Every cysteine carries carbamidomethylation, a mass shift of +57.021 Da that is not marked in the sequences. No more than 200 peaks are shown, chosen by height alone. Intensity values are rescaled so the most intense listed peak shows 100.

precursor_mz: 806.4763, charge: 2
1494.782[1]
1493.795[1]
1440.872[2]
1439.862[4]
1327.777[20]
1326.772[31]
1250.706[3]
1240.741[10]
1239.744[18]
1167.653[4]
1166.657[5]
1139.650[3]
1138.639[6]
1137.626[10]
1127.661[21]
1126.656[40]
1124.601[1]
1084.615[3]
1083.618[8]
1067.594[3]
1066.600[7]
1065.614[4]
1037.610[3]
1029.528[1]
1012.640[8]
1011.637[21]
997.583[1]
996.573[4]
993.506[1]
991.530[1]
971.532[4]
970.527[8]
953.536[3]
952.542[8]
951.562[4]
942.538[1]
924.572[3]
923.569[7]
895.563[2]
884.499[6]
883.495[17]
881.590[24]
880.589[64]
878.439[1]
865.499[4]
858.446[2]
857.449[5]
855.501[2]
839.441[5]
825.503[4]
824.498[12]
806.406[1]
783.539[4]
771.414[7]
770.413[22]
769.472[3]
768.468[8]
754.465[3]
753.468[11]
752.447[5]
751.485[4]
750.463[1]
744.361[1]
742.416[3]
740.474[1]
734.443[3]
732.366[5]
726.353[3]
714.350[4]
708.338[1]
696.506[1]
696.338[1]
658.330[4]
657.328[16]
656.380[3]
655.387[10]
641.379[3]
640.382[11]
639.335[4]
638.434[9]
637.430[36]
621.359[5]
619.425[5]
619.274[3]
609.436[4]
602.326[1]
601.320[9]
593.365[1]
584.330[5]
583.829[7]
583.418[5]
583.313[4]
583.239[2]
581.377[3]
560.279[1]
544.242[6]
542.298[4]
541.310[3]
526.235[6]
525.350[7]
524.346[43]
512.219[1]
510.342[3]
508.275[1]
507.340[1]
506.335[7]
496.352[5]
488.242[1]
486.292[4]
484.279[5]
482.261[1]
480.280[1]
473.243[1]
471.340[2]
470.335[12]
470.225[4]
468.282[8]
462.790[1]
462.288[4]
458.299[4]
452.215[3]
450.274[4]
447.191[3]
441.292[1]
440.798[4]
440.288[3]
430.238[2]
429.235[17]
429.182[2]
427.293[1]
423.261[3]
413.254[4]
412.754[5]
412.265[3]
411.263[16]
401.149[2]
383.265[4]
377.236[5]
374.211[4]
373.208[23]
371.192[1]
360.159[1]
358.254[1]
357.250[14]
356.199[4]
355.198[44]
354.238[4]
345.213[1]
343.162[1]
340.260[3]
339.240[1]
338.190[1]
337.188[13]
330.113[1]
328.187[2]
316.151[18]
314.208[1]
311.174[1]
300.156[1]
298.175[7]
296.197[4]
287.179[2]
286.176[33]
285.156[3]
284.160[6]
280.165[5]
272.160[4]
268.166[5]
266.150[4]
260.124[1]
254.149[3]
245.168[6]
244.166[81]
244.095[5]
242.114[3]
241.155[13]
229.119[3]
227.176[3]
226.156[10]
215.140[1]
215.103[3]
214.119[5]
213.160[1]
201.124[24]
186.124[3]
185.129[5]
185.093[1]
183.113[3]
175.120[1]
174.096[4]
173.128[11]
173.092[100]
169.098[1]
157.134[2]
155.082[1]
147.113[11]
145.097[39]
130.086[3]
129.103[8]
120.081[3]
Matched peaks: 147.11 [y1]; 244.17 [y2]; 357.25 [y3]; 470.34 [y4]; 583.42 [y5]; 696.51 [y6]; 783.54 [y7]; 880.59 [y8]; 440.80 [y8 2+]; 1011.64 [y9]; 1126.66 [y10]; 1239.74 [y11]; 1326.77 [y12]; 1439.86 [y13]; 173.09 [b2]; 286.18 [b3]; 373.21 [b4]; 486.29 [b5]; 601.32 [b6]; 732.37 [b7]; 1029.53 [b10]; 129.10 [y1-H2O]; 130.09 [y1-NH3]; 226.16 [y2-H2O]; 339.24 [y3-H2O]; 383.27 [y7-H2O 2+]; 155.08 [b2-H2O]; 268.17 [b3-H2O]; 355.20 [b4-H2O]; 468.28 [b5-H2O]; 583.31 [b6-H2O]; 714.35 [b7-H2O]; 1124.60 [b11-H2O]; 145.10 [a2]; 345.21 [a4]; 458.30 [a5]; 157.13 [int(AL-CO)]; 173.13 [int(LS-CO)]; 183.11 [int(LS-H2O)]; 185.09 [int(PS)]; 185.13 [int(AL)]; 201.12 [int(LS)]; 227.18 [int(LI)]; 229.12 [int(LD)]; 254.15 [int(ALS-H2O)]; 272.16 [int(ALS)]; 280.17 [int(PSL-H2O)]; 296.20 [int(LSL-H2O)]; 298.18 [int(PSL)]; 314.21 [int(LSL)]; 316.15 [int(SLD)]; 340.26 [int(LIL)]; 360.16 [int(LDM)]; 411.26 [int(PSLI)]; 427.29 [int(SLIL)]; 429.24 [int(LSLD)]; 447.19 [int(SLDM)]; 524.35 [int(PSLIL)]; 637.43 [int(PSLILI)]; 174.10 [b2 13C]; 245.17 [y2 13C]; 287.18 [b3 13C]; 356.20 [b4-H2O 13C]; 358.25 [y3 13C]; 374.21 [b4 13C]; 412.27 [int(PSLI) 13C]; 430.24 [int(LSLD) 13C]; 441.29 [y8 2+ 13C]; 471.34 [y4 13C]; 525.35 [int(PSLIL) 13C]; 602.33 [b6 13C]; 638.43 [int(PSLILI) 13C]; 881.59 [y8 13C]; 1012.64 [y9 13C]; 1127.66 [y10 13C]; 1240.74 [y11 13C]; 1327.78 [y12 13C]; 1440.87 [y13 13C]
Peptide candidates:
1. TALSLDMPSLILIPK	confident, 99%
Modifications: none; Chemical formula: C74H130N16O21S; Precursor mass error: +3.9 ppm; Protein: Branched-chain alpha-keto acid dehydrogenase (GPY51_15780, A0A6L9JUI7); Residues: 505-519; Taxon: Photorhabdus laumondii; Precursor neutral mass: 1610.938 Da

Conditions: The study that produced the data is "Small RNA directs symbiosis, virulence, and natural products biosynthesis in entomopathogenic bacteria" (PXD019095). The analysed material came from Photorhabdus laumondii. Digested with trypsin. Note that the instrument was Q Exactive.